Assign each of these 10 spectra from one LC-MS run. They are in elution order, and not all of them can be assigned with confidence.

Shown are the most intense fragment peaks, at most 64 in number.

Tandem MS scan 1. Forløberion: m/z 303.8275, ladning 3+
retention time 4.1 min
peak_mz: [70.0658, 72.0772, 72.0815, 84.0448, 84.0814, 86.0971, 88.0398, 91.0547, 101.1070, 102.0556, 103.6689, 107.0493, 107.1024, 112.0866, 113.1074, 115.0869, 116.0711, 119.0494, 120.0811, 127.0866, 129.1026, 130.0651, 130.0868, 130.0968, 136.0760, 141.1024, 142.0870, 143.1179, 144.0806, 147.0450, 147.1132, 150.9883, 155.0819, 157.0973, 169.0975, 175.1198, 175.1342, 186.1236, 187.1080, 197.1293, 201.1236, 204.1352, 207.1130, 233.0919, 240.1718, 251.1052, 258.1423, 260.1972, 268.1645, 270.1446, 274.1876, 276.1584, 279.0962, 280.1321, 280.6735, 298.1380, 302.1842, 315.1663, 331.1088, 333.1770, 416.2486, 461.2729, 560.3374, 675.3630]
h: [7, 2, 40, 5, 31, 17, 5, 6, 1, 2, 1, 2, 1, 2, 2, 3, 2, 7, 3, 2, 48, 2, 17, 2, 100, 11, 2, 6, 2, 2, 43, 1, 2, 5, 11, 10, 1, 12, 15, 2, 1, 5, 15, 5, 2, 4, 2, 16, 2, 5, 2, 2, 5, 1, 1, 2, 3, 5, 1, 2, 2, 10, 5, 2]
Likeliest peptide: AYDVKE[+57.0215]K (0.65)
Neutral mass: 908.461 Da
Fragment matches:
147.1132	y1
333.1770	y2
461.2729	y3
560.3374	y4
280.6735	y4^2
675.3630	y5
129.1026	y1-H2O
130.0868	y1-NH3
315.1663	y2-H2O
207.1130	a2
279.0962	int(YD)
72.0815	imm. V
84.0814	imm. K-NH3
88.0398	imm. D
101.1070	imm. K
136.0760	imm. Y

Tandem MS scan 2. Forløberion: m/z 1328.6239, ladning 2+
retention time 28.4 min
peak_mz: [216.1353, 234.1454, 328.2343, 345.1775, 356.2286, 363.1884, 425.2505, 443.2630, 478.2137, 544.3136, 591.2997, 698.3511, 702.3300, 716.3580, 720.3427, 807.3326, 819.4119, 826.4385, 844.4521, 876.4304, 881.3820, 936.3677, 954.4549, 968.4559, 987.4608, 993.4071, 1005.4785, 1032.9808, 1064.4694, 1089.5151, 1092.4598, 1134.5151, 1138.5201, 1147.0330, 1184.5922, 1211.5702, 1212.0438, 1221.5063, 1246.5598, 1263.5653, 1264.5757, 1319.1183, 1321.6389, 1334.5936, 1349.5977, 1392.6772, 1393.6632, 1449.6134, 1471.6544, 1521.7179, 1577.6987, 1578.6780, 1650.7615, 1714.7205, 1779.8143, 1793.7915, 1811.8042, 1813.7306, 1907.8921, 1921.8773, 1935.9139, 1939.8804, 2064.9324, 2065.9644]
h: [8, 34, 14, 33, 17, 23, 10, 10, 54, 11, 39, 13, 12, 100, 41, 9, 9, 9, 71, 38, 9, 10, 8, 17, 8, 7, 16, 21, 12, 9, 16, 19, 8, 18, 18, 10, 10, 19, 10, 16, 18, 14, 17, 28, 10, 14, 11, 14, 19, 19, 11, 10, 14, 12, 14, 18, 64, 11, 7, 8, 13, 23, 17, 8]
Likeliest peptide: KGGLSTGDKPGGEHAEEEGVEIDESK isolated at M+1 (0.99)
Mods: none
Explained intensity: 85%
Neutral mass: 2655.233 Da (M+1 peak)
Fragment matches:
234.1454	y2
363.1884	y3
478.2137	y4
591.2997	y5
720.3427	y6
819.4119	y7
876.4304	y8
1005.4785	y9
1134.5151	y10
1263.5653	y11
1334.5936	y12
1471.6544	y13
1714.7205	y16
1811.8042	y17
1939.8804	y18
356.2286	b4
443.2630	b5
544.3136	b6
716.3580	b8
844.4521	b9
1184.5922	b13
1321.6389	b14
1392.6772	b15
1521.7179	b16
1650.7615	b17
1779.8143	b18
1935.9139	b20
968.4559	b20^2
2064.9324	b21
1032.9808	b21^2
1089.5151	b22^2
1147.0330	b23^2
1211.5702	b24^2
216.1353	y2-H2O
345.1775	y3-H2O
702.3300	y6-H2O
987.4608	y9-H2O
1793.7915	y17-H2O
1921.8773	y18-H2O
425.2505	b5-H2O
698.3511	b8-H2O
826.4385	b9-H2O
1138.5201	b23-NH3^2
1246.5598	b25-NH3^2
328.2343	a4
1319.1183	p-H2O^2
1264.5757	y11 M+1

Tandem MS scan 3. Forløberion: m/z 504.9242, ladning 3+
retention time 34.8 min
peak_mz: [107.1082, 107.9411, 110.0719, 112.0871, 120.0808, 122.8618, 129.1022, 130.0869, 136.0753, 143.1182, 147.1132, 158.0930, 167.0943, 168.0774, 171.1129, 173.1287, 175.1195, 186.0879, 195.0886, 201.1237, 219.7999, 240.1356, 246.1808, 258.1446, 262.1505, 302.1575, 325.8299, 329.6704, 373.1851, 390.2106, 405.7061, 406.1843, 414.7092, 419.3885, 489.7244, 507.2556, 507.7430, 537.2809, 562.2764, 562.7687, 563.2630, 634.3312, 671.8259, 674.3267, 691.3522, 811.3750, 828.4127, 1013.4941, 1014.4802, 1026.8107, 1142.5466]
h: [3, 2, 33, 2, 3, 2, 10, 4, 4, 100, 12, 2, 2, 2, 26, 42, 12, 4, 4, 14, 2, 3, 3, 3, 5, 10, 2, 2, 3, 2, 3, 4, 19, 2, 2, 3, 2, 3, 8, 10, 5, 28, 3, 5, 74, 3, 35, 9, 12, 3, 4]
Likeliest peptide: AVSLQGQ[+0.9840]HGPFQSR (0.60); AVSLQ[+0.9840]GQHGPFQSR (0.35)
The fragments leave the site open.
Neutral mass: 1511.751 Da
Fragment matches (first sequence):
175.1195	y1
262.1505	y2
390.2106	y3
537.2809	y4
634.3312	y5
691.3522	y6
828.4127	y7
414.7092	y7^2
1014.4802	y9
507.7430	y9^2
1142.5466	y10
671.8259	y12^2
171.1129	b2
258.1446	b3
562.2764	b11^2
158.0930	y1-NH3
373.1851	y3-NH3
674.3267	y6-NH3
811.3750	y7-NH3
405.7061	y7-H2O^2
562.7687	y10-H2O^2
563.2630	y10-NH3^2
240.1356	b3-H2O
143.1182	a2
167.0943	int(HG-CO)
173.1287	int(SL-CO)
186.0879	int(QG)
195.0886	int(HG)
201.1237	int(SL)
110.0719	imm. H
112.0871	imm. R-NH3
120.0808	imm. F

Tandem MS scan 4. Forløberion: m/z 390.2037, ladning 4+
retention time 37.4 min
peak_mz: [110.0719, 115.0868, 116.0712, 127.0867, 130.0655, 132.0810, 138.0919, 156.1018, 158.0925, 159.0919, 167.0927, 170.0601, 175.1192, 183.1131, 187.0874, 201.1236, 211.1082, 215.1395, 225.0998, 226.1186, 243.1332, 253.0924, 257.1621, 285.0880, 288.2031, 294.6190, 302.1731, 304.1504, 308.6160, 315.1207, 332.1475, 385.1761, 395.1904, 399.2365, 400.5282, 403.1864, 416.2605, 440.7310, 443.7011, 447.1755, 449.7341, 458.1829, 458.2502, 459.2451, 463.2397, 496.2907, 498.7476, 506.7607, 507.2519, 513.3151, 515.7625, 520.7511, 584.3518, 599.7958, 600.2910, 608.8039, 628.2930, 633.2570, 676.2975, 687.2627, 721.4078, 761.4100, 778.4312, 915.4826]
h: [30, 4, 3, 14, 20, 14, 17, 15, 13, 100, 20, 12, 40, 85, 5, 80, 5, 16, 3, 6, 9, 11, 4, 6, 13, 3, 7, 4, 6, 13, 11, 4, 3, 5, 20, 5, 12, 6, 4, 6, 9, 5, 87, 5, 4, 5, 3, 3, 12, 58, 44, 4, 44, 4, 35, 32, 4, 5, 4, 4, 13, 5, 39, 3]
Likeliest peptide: IEVWDHH[+57.0215]APQLR (0.45); IEVWDH[+57.0215]HAPQLR (0.30)
The fragments leave the site open.
Neutral mass: 1556.786 Da
Fragment matches (first sequence):
175.1192	y1
288.2031	y2
416.2605	y3
513.3151	y4
257.1621	y4^2
584.3518	y5
778.4312	y6
915.4826	y7
458.2502	y7^2
515.7625	y8^2
608.8039	y9^2
243.1332	b2
158.0925	y1-NH3
399.2365	y3-NH3
496.2907	y4-NH3
761.4100	y6-NH3
449.7341	y7-NH3^2
506.7607	y8-H2O^2
507.2519	y8-NH3^2
599.7958	y9-H2O^2
600.2910	y9-NH3^2
215.1395	a2
225.0998	int(DH-CO)
226.1186	int(PQ)
253.0924	int(DH)
304.1504	int(HH[+57.0215]-CO)
332.1475	int(HH[+57.0215])
403.1864	int(HH[+57.0215]A)
447.1755	int(DHH[+57.0215])
633.2570	int(WDHH[+57.0215])
110.0719	imm. H
159.0919	imm. W

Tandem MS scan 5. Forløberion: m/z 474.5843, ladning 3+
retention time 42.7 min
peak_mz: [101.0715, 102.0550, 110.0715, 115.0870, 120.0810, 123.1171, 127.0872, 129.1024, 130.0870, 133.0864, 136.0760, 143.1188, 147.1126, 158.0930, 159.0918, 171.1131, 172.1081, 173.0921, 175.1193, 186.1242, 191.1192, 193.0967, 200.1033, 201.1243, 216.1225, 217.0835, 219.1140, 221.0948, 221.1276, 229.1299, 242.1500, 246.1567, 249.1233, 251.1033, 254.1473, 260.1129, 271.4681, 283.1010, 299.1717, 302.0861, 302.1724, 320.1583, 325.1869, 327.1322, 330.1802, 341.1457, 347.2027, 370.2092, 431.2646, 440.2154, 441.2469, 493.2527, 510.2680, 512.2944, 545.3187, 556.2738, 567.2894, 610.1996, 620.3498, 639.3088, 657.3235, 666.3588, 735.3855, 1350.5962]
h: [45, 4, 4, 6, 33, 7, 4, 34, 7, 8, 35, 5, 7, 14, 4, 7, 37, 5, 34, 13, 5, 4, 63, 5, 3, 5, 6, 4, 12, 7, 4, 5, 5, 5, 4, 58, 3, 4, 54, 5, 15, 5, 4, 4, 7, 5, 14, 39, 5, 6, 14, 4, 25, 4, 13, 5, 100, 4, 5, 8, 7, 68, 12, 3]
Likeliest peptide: [+57.0215]-AAVAADTVVGYTAR (0.75)
Neutral mass: 1420.731 Da
Fragment matches:
175.1193	y1
246.1567	y2
347.2027	y3
510.2680	y4
567.2894	y5
666.3588	y6
200.1033	b2
299.1717	b3
370.2092	b4
441.2469	b5
556.2738	b6
657.3235	b7
158.0930	y1-NH3
229.1299	y2-NH3
330.1802	y3-NH3
639.3088	b7-H2O
101.0715	a1
172.1081	a2
143.1188	int(AV-CO)
171.1131	int(AV)
173.0921	int(TA)
193.0967	int(GY-CO)
201.1243	int(TV)
217.0835	int(DT)
221.0948	int(GY)
242.1500	int(AVA)
320.1583	int(VGY)
136.0760	imm. Y

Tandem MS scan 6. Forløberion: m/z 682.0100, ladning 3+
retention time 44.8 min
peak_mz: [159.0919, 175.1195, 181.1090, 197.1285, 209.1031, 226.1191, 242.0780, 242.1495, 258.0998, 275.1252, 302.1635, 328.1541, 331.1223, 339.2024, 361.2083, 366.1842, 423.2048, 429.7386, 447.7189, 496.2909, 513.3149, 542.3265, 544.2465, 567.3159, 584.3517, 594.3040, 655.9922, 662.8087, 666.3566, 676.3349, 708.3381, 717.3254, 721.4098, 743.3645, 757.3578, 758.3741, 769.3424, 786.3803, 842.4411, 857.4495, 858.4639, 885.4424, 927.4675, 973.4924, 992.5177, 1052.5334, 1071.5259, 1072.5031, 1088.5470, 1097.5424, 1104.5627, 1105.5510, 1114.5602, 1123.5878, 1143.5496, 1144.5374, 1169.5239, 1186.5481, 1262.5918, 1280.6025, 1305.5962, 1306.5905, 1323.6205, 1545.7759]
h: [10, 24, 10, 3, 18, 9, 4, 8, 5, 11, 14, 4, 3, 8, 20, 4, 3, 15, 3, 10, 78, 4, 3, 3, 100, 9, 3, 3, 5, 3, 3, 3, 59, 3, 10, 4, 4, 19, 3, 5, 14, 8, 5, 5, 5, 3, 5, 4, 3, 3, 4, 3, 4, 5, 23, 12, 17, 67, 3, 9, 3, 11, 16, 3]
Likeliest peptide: [+43.0058]-SEAGRIEVWDHHAPQLR (0.90)
Mods: carbamylation on the N-terminus
Precursor error: +2.3 ppm
Explained intensity: 75%
Neutral mass: 2043.008 Da
Fragment matches:
175.1195	y1
513.3149	y4
584.3517	y5
721.4098	y6
361.2083	y6^2
858.4639	y7
429.7386	y7^2
973.4924	y8
857.4495	y14^2
331.1223	b3
544.2465	b5
786.3803	b7
885.4424	b8
1071.5259	b9
1186.5481	b10
496.2909	y4-NH3
242.0780	b2-H2O
769.3424	b7-NH3
1169.5239	b10-NH3
1305.5962	b11-H2O
1306.5905	b11-NH3
758.3741	a7
676.3349	p-NH3^3
181.1090	int(HA-CO)
209.1031	int(HA)
226.1191	int(PQ)
242.1495	int(QL)
275.1252	int(HH)
339.2024	int(PQL)
159.0919	imm. W

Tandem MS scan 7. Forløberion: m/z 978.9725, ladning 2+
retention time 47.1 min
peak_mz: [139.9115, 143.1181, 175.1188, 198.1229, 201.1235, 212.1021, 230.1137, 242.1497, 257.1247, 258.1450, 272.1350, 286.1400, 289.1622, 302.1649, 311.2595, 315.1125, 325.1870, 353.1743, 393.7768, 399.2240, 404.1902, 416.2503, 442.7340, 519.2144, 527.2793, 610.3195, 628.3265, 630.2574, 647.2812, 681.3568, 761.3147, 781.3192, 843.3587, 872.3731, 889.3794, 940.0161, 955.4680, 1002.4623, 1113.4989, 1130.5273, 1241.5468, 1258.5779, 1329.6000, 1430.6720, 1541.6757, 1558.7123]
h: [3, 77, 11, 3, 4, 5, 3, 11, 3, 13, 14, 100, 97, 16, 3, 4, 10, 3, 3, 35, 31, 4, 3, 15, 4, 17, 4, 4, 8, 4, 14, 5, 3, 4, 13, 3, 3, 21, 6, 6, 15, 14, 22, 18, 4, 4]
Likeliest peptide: [+57.0215]-IDLQTAQQLQNQDDNR (0.50); ID[+57.0215]LQTAQQLQNQDDNR (0.20)
The fragments leave the site open.
Neutral mass: 1955.930 Da
Fragment matches (first sequence):
175.1188	y1
289.1622	y2
404.1902	y3
519.2144	y4
647.2812	y5
761.3147	y6
889.3794	y7
1002.4623	y8
1130.5273	y9
1258.5779	y10
1329.6000	y11
1430.6720	y12
1558.7123	y13
286.1400	b2
399.2240	b3
527.2793	b4
628.3265	b5
955.4680	b8
272.1350	y2-NH3
630.2574	y5-NH3
1113.4989	y9-NH3
1241.5468	y10-NH3
1541.6757	y13-NH3
610.3195	b5-H2O
681.3568	b6-H2O
143.1181	a1
258.1450	a2
212.1021	int(QT-H2O)
230.1137	int(QT)
242.1497	int(LQ)
257.1247	int(QQ)

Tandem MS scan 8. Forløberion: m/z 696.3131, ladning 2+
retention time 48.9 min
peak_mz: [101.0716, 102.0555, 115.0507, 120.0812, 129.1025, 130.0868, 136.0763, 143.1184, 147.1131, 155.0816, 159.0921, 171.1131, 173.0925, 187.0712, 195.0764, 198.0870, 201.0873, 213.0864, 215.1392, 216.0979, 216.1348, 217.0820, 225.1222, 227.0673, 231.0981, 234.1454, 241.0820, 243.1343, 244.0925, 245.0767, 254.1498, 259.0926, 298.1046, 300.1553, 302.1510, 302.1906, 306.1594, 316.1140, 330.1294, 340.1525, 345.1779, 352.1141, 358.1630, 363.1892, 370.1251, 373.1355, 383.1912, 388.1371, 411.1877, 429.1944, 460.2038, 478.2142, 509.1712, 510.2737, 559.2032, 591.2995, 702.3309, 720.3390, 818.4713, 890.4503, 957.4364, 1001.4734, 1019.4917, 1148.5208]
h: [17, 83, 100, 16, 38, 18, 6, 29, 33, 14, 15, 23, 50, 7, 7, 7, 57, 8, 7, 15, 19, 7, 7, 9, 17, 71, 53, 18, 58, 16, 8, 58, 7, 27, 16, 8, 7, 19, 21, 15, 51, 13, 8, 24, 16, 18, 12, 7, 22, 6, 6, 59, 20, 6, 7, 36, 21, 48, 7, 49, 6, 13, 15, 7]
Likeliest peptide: [+43.0058]-AEEEGIEIDESK (0.90)
Mods: carbamylation on the N-terminus
Precursor error: +1.2 ppm
Explained intensity: 77%
Neutral mass: 1390.612 Da
Fragment matches:
147.1131	y1
234.1454	y2
363.1892	y3
478.2142	y4
591.2995	y5
720.3390	y6
890.4503	y8
1019.4917	y9
1148.5208	y10
115.0507	b1
244.0925	b2
373.1355	b3
559.2032	b5
129.1025	y1-H2O
130.0868	y1-NH3
216.1348	y2-H2O
345.1779	y3-H2O
460.2038	y4-H2O
702.3309	y6-H2O
1001.4734	y9-H2O
216.0979	a2
143.1184	int(GI-CO)
171.1131	int(GI)
187.0712	int(EG)
215.1392	int(IE-CO)
217.0820	int(ES)
225.1222	int(IE-H2O)
227.0673	int(DE-H2O)
231.0981	int(EE-CO)
241.0820	int(EE-H2O)
243.1343	int(IE)
245.0767	int(DE)
259.0926	int(EE)
298.1046	int(EEG-H2O)
300.1553	int(EGI)
316.1140	int(EEG)
340.1525	int(EID-H2O)
358.1630	int(EID)
370.1251	int(EEE-H2O)
388.1371	int(EEE)
102.0555	imm. E

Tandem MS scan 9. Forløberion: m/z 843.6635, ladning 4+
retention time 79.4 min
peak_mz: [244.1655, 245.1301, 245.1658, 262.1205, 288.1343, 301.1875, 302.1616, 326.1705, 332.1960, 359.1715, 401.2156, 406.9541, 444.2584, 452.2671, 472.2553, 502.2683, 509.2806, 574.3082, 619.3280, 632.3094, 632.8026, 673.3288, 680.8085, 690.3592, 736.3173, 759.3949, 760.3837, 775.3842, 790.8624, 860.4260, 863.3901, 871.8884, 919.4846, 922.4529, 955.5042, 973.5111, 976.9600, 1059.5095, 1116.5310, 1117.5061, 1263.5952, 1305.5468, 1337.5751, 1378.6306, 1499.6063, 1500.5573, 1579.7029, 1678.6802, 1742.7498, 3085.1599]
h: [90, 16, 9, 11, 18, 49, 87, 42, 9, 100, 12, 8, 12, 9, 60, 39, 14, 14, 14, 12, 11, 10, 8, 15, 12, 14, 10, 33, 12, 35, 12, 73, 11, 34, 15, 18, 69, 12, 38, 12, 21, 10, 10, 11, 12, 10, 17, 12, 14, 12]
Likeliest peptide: TLWTPFNLFAIDPIYSNDFGHFHEAH[+57.0215]PK (0.55); TLWTPFNLFAIDPIYSNDFGHFH[+57.0215]EAHPK (0.10)
The fragments leave the site open.
Neutral mass: 3370.625 Da
Fragment matches (first sequence):
244.1655	y2
509.2806	y4
775.3842	y6
922.4529	y7
1059.5095	y8
1116.5310	y9
1263.5952	y10
632.3094	y10^2
1378.6306	y11
1579.7029	y13
1742.7498	y14
871.8884	y14^2
976.9600	y16^2
401.2156	b3
502.2683	b4
860.4260	b7
973.5111	b8
680.8085	y11-H2O^2
1117.5061	y19-H2O^2
955.5042	b8-H2O
245.1301	int(PF)
262.1205	int(FN)
288.1343	int(WT)
326.1705	int(IDP)
332.1960	int(LFA)
359.1715	int(PFN)
472.2553	int(PFNL)
619.3280	int(PFNLF)
690.3592	int(PFNLFA)

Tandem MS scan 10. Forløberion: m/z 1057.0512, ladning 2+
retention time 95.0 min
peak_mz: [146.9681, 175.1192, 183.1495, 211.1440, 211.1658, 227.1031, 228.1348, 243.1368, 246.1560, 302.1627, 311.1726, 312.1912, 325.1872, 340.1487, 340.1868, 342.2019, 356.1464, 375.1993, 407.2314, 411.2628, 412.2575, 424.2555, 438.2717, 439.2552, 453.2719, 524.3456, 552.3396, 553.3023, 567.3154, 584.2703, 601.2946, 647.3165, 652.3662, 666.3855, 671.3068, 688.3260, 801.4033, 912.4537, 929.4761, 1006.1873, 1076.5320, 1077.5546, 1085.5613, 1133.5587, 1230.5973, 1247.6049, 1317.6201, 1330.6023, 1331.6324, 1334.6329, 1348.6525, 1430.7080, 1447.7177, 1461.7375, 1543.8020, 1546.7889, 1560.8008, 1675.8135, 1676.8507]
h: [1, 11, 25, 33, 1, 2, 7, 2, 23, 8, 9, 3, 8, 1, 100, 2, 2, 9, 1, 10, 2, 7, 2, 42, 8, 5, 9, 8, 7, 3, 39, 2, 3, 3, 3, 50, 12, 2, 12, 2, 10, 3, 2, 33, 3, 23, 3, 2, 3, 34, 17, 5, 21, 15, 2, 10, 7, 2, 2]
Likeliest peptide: [+43.0058]-ALPLEVISNGFQISPEEAR (0.85)
Mods: carbamylation on the N-terminus
Precursor error: +1.3 ppm
Explained intensity: 81%
Neutral mass: 2112.088 Da
Fragment matches:
175.1192	y1
246.1560	y2
375.1993	y3
601.2946	y5
688.3260	y6
801.4033	y7
929.4761	y8
1076.5320	y9
1133.5587	y10
1247.6049	y11
1334.6329	y12
1447.7177	y13
1546.7889	y14
228.1348	b2
325.1872	b3
438.2717	b4
567.3154	b5
666.3855	b6
584.2703	y5-NH3
671.3068	y6-NH3
1317.6201	y12-NH3
183.1495	int(LP-CO)
211.1440	int(LP)
227.1031	int(PE)
340.1868	int(PLE)
342.2019	int(LEV)
356.1464	int(PEE)
439.2552	int(PLEV)
453.2719	int(LPLE)
552.3396	int(PLEVI)

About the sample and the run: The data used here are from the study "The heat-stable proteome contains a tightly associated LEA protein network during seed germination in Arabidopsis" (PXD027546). The biological material was derived from Arabidopsis thaliana. Enzyme used for proteolysis: trypsin. Precursors were fragmented using HCD; instrument: Q Exactive HF.